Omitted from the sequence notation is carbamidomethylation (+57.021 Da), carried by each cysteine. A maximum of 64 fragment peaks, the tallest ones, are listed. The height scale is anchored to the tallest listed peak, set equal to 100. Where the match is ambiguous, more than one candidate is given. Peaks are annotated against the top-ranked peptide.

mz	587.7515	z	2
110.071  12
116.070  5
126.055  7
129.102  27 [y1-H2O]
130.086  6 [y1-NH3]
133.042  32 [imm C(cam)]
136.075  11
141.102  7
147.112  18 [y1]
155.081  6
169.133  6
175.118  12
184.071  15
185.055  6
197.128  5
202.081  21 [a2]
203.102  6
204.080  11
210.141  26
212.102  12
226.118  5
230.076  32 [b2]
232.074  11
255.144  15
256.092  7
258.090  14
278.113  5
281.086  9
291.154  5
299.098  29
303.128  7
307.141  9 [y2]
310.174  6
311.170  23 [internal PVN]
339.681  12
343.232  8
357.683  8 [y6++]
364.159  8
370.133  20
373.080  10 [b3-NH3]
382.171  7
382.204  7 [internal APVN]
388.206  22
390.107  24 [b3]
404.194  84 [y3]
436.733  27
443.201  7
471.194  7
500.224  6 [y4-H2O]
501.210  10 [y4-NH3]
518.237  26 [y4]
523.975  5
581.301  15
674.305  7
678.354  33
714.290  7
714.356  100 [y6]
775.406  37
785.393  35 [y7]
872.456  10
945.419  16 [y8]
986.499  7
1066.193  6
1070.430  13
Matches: {"NDCAPVNPCK": 0.99}
Share of listed intensity explained: 49% | Measured neutral mass: 1173.488 Da

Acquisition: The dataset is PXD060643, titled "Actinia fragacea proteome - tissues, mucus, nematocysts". Species of origin: Actinia fragacea. Sample details: extract: SDT buffer protein extract, trypsin digest. Proteins were cut into peptides with trypsin. Tandem mass spectra were obtained on Q Exactive HF.